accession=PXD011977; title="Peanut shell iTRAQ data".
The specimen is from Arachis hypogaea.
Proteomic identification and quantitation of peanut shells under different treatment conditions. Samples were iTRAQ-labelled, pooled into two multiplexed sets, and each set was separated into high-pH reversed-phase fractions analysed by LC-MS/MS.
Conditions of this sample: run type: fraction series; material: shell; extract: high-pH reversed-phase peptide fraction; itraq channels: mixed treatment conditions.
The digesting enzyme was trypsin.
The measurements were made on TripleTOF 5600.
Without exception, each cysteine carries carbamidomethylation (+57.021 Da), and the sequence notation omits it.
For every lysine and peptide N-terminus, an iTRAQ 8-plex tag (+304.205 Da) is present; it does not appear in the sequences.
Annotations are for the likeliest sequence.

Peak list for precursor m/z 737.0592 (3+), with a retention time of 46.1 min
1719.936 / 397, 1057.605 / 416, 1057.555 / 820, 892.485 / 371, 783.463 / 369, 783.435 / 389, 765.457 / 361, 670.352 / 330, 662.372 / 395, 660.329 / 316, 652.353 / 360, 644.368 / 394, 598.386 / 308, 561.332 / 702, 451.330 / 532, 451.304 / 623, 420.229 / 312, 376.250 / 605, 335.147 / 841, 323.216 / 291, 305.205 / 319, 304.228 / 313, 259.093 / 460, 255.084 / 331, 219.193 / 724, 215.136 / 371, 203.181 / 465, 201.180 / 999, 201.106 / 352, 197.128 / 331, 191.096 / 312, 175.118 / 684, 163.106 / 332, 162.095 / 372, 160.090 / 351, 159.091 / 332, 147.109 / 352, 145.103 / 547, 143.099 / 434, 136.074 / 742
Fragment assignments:
159.091,Imm-W
175.118,y1
376.250,b1
561.332,b3
644.368,b4-H2O
662.372,b4
892.485,b6-H2O
1057.555,y9
Suggested sequence: AGQTFTIEPMINAGIWR (90%)
Modifications: only the fixed ones
Elemental formula: C93[13C]7H157N26[15N]O27S
Theoretical neutral mass: 2208.1668 Da
Intensity explained: 24%
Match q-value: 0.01
Measured neutral mass: 2208.156 Da